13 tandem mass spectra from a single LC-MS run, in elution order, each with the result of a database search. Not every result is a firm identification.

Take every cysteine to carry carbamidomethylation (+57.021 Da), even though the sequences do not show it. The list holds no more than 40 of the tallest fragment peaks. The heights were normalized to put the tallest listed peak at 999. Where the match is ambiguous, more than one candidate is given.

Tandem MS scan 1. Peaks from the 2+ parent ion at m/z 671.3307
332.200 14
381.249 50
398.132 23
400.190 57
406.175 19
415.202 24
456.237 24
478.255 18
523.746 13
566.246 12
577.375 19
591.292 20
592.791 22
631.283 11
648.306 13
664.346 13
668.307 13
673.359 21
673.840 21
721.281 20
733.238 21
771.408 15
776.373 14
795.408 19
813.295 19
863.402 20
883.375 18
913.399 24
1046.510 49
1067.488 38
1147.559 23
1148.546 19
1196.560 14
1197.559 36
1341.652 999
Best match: RQDFTAGSFGQK (probable, 90%)
Precursor error: -0.3 ppm; Measured neutral mass: 1340.647 Da
Peak identities: 400.190 (b(3)), 631.283 (b(5)-NH3), 648.306 (b(5)), 776.373 (b(7)), 795.408 (y(8)), 863.402 (b(8)), 1067.488 (b(10)), 1341.652 (precursor)

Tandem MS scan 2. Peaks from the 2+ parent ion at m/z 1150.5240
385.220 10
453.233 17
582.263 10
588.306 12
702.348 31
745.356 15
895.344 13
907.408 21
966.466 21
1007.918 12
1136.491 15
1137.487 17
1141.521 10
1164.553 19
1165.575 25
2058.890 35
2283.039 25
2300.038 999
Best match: LQTGAGESYNDPTTYNANQQK (probable, 90%)
Precursor error: -0.8 ppm; Source protein: Protein involved in gliding motility SprA (SAMN05444388_101261, A0A1M5G5I4); Measured neutral mass: 2299.033 Da
Peak identities: 588.306 (y(5)), 702.348 (y(6)), 907.408 (b(9)), 966.466 (y(8)), 1136.491 (b(11)), 1137.487 (b(11) isotope), 1141.521 (precursor-H2O 2+), 1164.553 (y(10)), 2058.890 (y(19)), 2300.038 (precursor)

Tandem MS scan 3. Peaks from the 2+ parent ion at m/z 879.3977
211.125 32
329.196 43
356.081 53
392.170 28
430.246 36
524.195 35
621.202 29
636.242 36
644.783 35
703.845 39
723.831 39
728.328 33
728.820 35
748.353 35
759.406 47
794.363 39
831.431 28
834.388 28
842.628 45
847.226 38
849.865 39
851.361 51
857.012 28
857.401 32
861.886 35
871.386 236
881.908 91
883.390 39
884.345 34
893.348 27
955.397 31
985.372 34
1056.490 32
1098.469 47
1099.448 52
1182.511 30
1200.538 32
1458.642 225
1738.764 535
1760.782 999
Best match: YTSTGSGEATTEIMPGR (possible, 60%)
Measured neutral mass: 1756.781 Da
Peak identities: 329.196 (y(3)), 703.845 (y(14) 2+), 955.397 (b(10))

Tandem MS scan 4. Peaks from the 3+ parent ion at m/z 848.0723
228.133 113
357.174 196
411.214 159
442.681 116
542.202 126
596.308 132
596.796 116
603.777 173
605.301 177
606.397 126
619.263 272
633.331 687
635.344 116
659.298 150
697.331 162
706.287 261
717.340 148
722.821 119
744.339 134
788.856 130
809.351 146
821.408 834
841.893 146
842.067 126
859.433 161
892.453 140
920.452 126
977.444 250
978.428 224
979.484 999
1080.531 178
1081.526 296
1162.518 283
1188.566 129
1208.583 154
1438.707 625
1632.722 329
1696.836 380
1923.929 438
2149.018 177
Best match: MMLNESTGIQTQQTSATSGNSSIR (probable, 90%)
Precursor error: +6.0 ppm; Source protein: TonB-dependent receptor, plug (Fjoh_3092, A5FFB9); Measured neutral mass: 2541.195 Da
Peak identities: 228.133 (int(LN)), 411.214 (y(8) 2+), 619.263 (b(5)), 633.331 (y(6)), 706.287 (b(6)), 821.408 (y(8)), 842.067 (precursor-H2O 3+), 859.433 (y(17)-H2O 2+), 892.453 (y(9)), 977.444 (b(9)), 979.484 (y(10)), 1080.531 (y(11)), 1208.583 (y(12)), 1632.722 (b(15)-H2O), 1923.929 (y(19)), 2149.018 (y(21)-H2O)

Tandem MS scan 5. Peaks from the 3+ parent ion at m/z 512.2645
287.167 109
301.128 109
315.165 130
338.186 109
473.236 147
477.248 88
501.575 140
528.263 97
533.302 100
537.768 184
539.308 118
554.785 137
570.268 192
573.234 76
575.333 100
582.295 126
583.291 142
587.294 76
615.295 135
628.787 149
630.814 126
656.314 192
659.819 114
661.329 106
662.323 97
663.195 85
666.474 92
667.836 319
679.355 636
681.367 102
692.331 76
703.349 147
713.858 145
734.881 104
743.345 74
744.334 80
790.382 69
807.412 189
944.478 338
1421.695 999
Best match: ISGGLYHQPPFYR (confident, 99%)
Precursor error: -0.8 ppm; Measured neutral mass: 1533.772 Da
Peak identities: 301.128 (int(YH)), 315.165 (b(4)), 338.186 (y(2)), 477.248 (b(9) 2+), 582.295 (y(4)), 630.814 (y(10)-NH3 2+), 662.323 (y(5)-NH3), 667.836 (y(11) 2+), 679.355 (y(5)), 790.382 (y(6)-NH3), 807.412 (y(6)), 944.478 (y(7)), 1421.695 (y(12))

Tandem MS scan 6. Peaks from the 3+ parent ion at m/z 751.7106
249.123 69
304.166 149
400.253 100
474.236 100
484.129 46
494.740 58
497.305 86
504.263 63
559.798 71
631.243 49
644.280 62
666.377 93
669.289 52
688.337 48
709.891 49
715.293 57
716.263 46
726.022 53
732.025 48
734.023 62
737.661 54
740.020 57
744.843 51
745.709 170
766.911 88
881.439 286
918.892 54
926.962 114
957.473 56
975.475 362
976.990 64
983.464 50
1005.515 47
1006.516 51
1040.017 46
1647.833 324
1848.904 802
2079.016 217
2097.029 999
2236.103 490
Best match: GVFTSNDDSLVLQHDAGPPGVK (probable, 90%)
Precursor error: +1.2 ppm; Source protein: Starch-binding associating with outer membrane (SAMN05444388_12127, A0A1M5VYZ5); Measured neutral mass: 2252.110 Da
Peak identities: 249.123 (int(FT)), 304.166 (b(3)), 400.253 (y(4)), 474.236 (b(5)-H2O), 494.740 (y(10)-NH3 2+), 497.305 (y(5)), 559.798 (y(11) 2+), 745.709 (precursor-H2O 3+), 766.911 (y(15) 2+), 881.439 (y(17) 2+), 975.475 (y(19) 2+), 1005.515 (y(10)), 1006.516 (y(10) isotope), 1040.017 (y(20)-H2O 2+), 1647.833 (y(16)), 1848.904 (y(18)), 2079.016 (y(20)-H2O), 2097.029 (y(20))

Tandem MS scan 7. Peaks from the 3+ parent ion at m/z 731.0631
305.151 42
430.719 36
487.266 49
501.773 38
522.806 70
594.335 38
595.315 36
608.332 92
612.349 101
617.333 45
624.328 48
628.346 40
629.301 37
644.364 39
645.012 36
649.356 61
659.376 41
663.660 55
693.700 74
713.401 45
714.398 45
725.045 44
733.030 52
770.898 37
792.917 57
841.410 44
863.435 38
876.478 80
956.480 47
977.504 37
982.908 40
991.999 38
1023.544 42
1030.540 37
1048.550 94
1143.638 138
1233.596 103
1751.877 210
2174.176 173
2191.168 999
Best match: LPLFHHLDVAATYTPRPDK (probable, 90%)
Precursor error: +4.1 ppm; Measured neutral mass: 2190.167 Da
Peak identities: 487.266 (b(8) 2+), 594.335 (y(5)-H2O), 595.315 (y(5)-NH3), 612.349 (y(5)), 649.356 (b(12)-H2O 2+), 713.401 (y(6)), 876.478 (y(7)), 977.504 (y(8)), 1030.540 (y(9)-H2O), 1048.550 (y(9)), 1143.638 (b(10)), 2191.168 (precursor)

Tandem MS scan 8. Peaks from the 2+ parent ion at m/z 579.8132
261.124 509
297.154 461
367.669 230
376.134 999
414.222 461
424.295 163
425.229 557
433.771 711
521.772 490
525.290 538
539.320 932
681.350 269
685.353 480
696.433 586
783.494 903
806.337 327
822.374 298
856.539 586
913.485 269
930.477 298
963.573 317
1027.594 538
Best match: MPM(ox)PIVLDVK (probable, 85%); alternatively M(ox)PMPIVLDVK (unlikely, 5%)
Same sequence; the site is what is uncertain.
Precursor error: -6.0 ppm; Measured neutral mass: 1157.612 Da
Peak identities (first sequence): 376.134 (b(3)), 685.353 (b(6)), 783.494 (y(7)), 1027.594 (y(9))

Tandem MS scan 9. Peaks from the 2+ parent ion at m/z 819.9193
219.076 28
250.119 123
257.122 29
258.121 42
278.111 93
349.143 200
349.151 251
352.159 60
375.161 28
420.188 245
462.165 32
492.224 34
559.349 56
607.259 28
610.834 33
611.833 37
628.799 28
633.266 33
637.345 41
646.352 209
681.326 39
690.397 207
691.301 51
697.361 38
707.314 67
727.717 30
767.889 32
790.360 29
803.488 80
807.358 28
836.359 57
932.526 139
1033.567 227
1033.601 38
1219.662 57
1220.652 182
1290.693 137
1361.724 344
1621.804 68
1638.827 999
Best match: NYAAWTELMNGLKK (confident, 99%)
Precursor error: +0.3 ppm; Source protein: SSD domain-containing protein (SAMN05444388_111102, A0A1M5TET7); Measured neutral mass: 1637.824 Da
Peak identities: 250.119 (a(2)), 278.111 (b(2)), 349.151 (b(3)), 420.188 (b(4)), 492.224 (int(YAAW)), 559.349 (y(5)), 637.345 (y(11)-NH3 2+), 690.397 (y(6)), 707.314 (b(6)), 803.488 (y(7)), 836.359 (b(7)), 932.526 (y(8)), 1033.567 (y(9)), 1219.662 (y(10)), 1290.693 (y(11)), 1361.724 (y(12)), 1638.827 (precursor)

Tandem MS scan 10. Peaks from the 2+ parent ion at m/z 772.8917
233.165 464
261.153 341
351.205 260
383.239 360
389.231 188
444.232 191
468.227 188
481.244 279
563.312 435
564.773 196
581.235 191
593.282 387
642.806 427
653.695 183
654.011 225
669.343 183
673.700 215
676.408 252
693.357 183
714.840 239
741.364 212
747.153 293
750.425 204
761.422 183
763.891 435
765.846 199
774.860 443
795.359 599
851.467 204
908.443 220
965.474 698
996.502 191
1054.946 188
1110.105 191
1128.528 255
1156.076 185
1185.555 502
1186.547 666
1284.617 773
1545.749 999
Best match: FIVGYGLDYDGLGR (probable, 90%)
Precursor error: +1.1 ppm; Source protein: Hypoxanthine phosphoribosyltransferase (SAMN05444388_103412, A0A1M5LD01); Measured neutral mass: 1543.769 Da
Peak identities: 233.165 (a(2)), 564.773 (y(10) 2+), 593.282 (y(11) 2+), 642.806 (y(12) 2+), 750.425 (b(7)), 763.891 (precursor-H2O 2+), 795.359 (y(7)), 908.443 (y(8)), 965.474 (y(9)), 1128.528 (y(10)), 1185.555 (y(11)), 1284.617 (y(12))

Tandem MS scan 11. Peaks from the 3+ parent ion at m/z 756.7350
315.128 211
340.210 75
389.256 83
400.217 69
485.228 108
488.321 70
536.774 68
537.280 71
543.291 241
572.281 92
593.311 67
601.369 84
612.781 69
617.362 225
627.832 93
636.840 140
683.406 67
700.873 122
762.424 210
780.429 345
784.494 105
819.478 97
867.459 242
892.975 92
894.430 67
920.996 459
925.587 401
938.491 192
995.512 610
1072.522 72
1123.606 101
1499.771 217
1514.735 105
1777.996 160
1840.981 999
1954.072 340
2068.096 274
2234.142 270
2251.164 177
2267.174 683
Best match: VKVGDAAQMTASLGASYEVLTR picked at isotope +1 (probable, 90%)
Measured neutral mass: 2267.183 Da (M+1 peak)
Peak identities: 389.256 (y(3)), 400.217 (int(KVGD)), 488.321 (y(4)), 536.774 (b(11) 2+), 537.280 (b(11) 2+ isotope), 617.362 (y(5)), 627.832 (b(13)-H2O 2+), 636.840 (b(13) 2+), 700.873 (b(15) 2+), 762.424 (y(6)-H2O), 780.429 (y(6)), 867.459 (y(7)), 938.491 (y(8)), 995.512 (y(9)), 2267.174 (precursor)

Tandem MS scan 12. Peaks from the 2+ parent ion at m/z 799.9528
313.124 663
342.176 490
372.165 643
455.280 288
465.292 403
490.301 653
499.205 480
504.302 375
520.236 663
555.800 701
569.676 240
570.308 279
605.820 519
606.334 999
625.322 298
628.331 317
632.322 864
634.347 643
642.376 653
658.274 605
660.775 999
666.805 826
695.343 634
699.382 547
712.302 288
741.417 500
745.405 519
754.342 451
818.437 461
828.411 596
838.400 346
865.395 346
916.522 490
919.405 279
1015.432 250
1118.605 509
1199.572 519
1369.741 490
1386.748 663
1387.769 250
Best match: LVEITNALLEIENK (probable, 90%)
Precursor error: -1.0 ppm; Source protein: DUF1810 domain-containing protein (Fjoh_3565, A5FDY2); Measured neutral mass: 1597.891 Da
Peak identities: 455.280 (b(4)), 632.322 (y(5)), 741.417 (b(7)), 745.405 (y(6)), 1369.741 (y(12)-NH3), 1386.748 (y(12))

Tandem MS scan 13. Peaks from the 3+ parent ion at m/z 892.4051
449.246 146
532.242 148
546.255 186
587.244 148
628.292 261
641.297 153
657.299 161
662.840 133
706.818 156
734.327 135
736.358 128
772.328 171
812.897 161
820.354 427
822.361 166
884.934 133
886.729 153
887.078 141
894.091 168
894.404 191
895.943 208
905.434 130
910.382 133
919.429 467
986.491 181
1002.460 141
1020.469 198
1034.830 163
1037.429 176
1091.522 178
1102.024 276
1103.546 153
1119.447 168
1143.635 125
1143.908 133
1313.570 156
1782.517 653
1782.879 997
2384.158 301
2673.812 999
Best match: VPYDFNDWYLVGDATVSGWDNNK (probable, 90%)
Precursor error: -1.5 ppm; Source protein: Hypothetical lipoprotein (Fjoh_1407, A5FK33); Measured neutral mass: 2674.193 Da
Peak identities: 546.255 (y(10) 2+), 820.354 (y(7)), 886.729 (precursor-NH3 3+), 919.429 (y(8)), 1002.460 (y(9)-H2O), 1020.469 (y(9)), 1037.429 (b(8)), 1091.522 (y(10)), 1313.570 (b(10))

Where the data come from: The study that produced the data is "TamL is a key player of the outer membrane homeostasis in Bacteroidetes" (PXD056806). The sample was taken from Flavobacterium johnsoniae. The sample: medium: CYE medium. Proteins were digested with trypsin. Run on timsTOF Pro.